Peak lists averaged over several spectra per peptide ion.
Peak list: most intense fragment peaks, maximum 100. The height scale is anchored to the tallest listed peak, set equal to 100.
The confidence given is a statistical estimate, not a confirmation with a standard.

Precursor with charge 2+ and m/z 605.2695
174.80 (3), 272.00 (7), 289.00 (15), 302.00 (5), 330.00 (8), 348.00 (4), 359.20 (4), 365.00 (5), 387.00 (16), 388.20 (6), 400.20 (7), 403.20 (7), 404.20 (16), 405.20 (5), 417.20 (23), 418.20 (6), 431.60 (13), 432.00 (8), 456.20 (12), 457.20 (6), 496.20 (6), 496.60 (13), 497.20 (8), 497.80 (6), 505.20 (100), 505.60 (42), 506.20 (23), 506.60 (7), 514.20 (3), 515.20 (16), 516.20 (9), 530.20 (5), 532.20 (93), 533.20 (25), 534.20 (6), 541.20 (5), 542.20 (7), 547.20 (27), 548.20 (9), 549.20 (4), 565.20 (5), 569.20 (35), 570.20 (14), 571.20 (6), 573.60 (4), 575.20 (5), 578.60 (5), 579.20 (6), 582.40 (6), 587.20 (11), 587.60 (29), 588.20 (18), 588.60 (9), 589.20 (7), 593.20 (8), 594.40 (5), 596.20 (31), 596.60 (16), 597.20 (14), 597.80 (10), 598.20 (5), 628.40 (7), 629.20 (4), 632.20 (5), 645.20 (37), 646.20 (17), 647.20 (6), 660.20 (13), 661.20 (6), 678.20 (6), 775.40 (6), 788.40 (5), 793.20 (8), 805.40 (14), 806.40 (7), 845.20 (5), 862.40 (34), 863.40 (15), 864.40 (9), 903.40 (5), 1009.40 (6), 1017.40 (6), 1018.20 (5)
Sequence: EAFGC[Carbamidomethyl]IDQNR, high
PTMs: carbamidomethylation on C5
Elemental formula: C49H76N16O18S
Calculated mass: 1208.5244 Da
Cleavages seen: 7 of 9
Order not shown by the fragments: E1-A2, N9-R10
Ion assignments:
| m/z | ion |
|---|---|
| 289.00 | y2 |
| 417.20 | y3 |
| 532.20 | y4 |
| 645.20 | y5 |
| 805.40 | y6 |
| 862.40 | y7 |
| 431.60 | y7 2+ |
| 1009.40 | y8 |
| 505.20 | y8 2+ |
| 348.00 | b3 |
| 565.20 | b5 |
| 678.20 | b6 |
| 793.20 | b7 |
| 400.20 | y3-NH3 |
| 514.20 | y4-H2O |
| 515.20 | y4-NH3 |
| 788.40 | y6-NH3 |
| 330.00 | b3-H2O |
| 387.00 | b4-H2O |
| 547.20 | b5-H2O |
| 660.20 | b6-H2O |
| 775.40 | b7-H2O |
| 903.40 | b8-H2O |
| 1017.40 | b9-H2O |
| 596.20 | precursor-H2O 2+ |
| 418.20 | y3 isotope |
| 533.20 | y4 isotope |
| 548.20 | b5-H2O isotope |
| 646.20 | y5 isotope |
| 661.20 | b6-H2O isotope |
| 806.40 | y6 isotope |
| 863.40 | y7 isotope |

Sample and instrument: Sample origin: Danio rerio. Which fragmentation method? CID. The fragment scans are low resolution (about ±0.5 m/z).